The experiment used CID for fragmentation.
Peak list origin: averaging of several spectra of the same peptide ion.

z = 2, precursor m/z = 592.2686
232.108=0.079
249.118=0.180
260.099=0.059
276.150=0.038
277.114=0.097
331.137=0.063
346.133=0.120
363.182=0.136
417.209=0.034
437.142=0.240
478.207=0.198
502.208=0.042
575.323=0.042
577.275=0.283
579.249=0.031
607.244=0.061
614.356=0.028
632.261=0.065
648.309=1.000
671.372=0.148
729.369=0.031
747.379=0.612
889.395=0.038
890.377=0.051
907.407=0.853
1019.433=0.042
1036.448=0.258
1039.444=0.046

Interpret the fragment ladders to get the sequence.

A neutral mass of 1182.523 Da follows from the precursor at m/z 592.2686 with charge 2+.

y series, C-terminal residue first, counted from water plus a proton (19.018):
y2 276.150: +257.132 = a gap, perhaps A + W, or E + K, or R + T
y3 363.182: +87.032 = S
y4 478.207: +115.025 = D
y5 577.275: +99.068 = V
y6 648.309: +71.034 = A
y7 747.379: +99.070 = V
y ion 907.407: +160.028 = a gap, perhaps C + G
y ion 1036.448: +129.041 = E
MH+ - last y ion: 147.08 = F

With a proton (1.007) as the starting point, the b ladder from the N-terminus reads:
b2 277.114: +276.107 = a gap, perhaps E + F
b ion 437.142: +160.028 = a gap, perhaps C + G
b ion 607.244: +170.102 = a gap, perhaps A + V, or G + L/I

Together the steps give FE(160.028 Da)VAVDS(257.132 Da), with each open stretch written as its mass.

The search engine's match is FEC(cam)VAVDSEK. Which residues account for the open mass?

Gap 160.028 -> C(cam) (160.031)
Gap 257.132 -> EK (257.138)
Calculated mass 1182.523 Da; observed 1182.523 Da.

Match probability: 99%
Explained peaks: y6 648.309, y8 907.407, y7 747.379, y5 577.275, y9 1036.448, b3 437.142, y4 478.207, a2 249.118, y3 363.182, b2 277.114, int. C(cam)V-CO 232.108, int. C(cam)VA 331.137, b5 607.244, int. C(cam)V 260.099, y2 276.150, y8-H2O 889.395, y7-H2O 729.369, a5 579.249